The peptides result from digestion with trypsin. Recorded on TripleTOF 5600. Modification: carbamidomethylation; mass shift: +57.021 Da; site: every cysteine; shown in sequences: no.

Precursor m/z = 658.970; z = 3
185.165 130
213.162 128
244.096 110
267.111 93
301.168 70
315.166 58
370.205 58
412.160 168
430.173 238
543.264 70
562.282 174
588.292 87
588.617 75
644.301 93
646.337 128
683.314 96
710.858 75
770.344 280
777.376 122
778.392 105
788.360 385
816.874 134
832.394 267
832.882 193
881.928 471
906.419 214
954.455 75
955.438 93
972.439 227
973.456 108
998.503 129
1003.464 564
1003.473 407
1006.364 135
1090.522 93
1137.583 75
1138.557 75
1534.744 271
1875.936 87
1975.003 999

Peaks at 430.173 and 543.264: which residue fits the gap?
Spacing 113.091 -> leucine or isoleucine (L/I), residue mass 113.084.

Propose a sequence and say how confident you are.
- EHYITGSPSPENTSSSGPK (99%)

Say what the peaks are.
  562.282 y6
  777.376 y8
  906.419 y9
  1003.473 y10
  1090.522 y11
  267.111 b2
  430.173 b3
  543.264 b4
  644.301 b5
  788.360 b7
  972.439 b9
  370.205 y4-H2O
  412.160 b3-H2O
  683.314 b6-H2O
  770.344 b7-H2O

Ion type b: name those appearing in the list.
b2, b3, b4, b5, b7 and b9.

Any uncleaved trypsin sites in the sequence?
No, none.

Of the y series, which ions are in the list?
y6, y8, y9, y10 and y11.